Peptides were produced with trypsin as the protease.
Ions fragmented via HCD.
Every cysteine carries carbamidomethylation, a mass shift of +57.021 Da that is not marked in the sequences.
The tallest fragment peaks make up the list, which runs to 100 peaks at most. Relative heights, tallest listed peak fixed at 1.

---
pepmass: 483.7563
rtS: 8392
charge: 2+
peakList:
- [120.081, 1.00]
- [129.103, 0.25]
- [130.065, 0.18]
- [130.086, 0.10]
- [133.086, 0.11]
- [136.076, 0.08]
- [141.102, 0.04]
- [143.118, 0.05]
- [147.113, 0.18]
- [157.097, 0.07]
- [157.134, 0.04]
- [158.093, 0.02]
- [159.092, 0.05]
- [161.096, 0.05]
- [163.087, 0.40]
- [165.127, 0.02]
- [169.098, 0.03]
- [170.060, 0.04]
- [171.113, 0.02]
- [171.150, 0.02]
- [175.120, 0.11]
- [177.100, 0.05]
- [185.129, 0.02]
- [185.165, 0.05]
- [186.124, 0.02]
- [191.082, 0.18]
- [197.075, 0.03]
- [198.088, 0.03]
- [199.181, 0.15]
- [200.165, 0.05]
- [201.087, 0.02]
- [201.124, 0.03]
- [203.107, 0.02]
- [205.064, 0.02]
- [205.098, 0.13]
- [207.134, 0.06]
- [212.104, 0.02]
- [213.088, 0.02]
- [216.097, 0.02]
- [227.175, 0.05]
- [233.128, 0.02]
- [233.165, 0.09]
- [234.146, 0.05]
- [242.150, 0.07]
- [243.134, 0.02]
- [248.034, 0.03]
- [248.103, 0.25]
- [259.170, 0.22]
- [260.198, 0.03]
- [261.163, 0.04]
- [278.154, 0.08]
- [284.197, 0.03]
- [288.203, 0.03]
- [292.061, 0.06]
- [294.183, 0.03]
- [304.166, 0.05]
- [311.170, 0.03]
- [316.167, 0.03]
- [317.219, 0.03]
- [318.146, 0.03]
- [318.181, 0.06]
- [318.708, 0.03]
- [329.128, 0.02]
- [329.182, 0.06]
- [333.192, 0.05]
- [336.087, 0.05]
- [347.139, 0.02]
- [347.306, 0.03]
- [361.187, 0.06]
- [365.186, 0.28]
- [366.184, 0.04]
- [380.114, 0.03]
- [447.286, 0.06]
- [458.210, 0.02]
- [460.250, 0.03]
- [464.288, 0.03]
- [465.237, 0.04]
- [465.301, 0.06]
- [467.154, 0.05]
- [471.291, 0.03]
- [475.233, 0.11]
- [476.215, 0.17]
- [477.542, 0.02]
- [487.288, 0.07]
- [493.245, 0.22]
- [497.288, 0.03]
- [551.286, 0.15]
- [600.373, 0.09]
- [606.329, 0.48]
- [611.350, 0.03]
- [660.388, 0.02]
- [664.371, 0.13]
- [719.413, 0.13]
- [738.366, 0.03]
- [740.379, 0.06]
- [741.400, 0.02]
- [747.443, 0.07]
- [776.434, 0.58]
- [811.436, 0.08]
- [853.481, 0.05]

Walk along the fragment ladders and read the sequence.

The neutral mass is 965.498 Da for the 2+ precursor at m/z 483.7563.

The y ions, taken from the C-terminus, build up from water plus a proton (19.018):
y1 147.113: +128.095 = K
y2 278.154: +131.041 = M
y3 365.186: +87.032 = S
y4 493.245: +128.059 = Q
y5 606.329: +113.084 = L/I
y6 719.413: +113.084 = L/I
y7 776.434: +57.021 = G
From the last y ion to the whole peptide (MH+): 190.07 = F with the terminal +43.01

Reading from the N-terminal end, the b series starts at a proton (1.007):
b1 191.082: +190.075 = F with the terminal +43.01
b2 248.103: +57.021 = G
b3 361.187: +113.084 = L/I

With a calculated mass of 965.500 Da, [Carbamyl]-FGLIQSMK is the matched peptide. The masses do not tell L from I, so that choice is not read from the ladders.

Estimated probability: 99%
Annotation:
mz,ion
147.113,y1
278.154,y2
365.186,y3
493.245,y4
606.329,y5
719.413,y6
776.434,y7
191.082,b1
248.103,b2
361.187,b3
129.103,y1-H2O
130.086,y1-NH3
475.233,y4-H2O
476.215,y4-NH3
163.087,a1
333.192,a3
143.118,int. GL-CO
171.113,int. GL
198.088,int. QS-H2O
199.181,int. LI-CO
216.097,int. QS
227.175,int. LI
242.150,int. IQ
284.197,int. GLI
311.170,int. IQS-H2O
329.128,int. QSM-H2O
329.182,int. IQS
347.139,int. QSM
120.081,imm F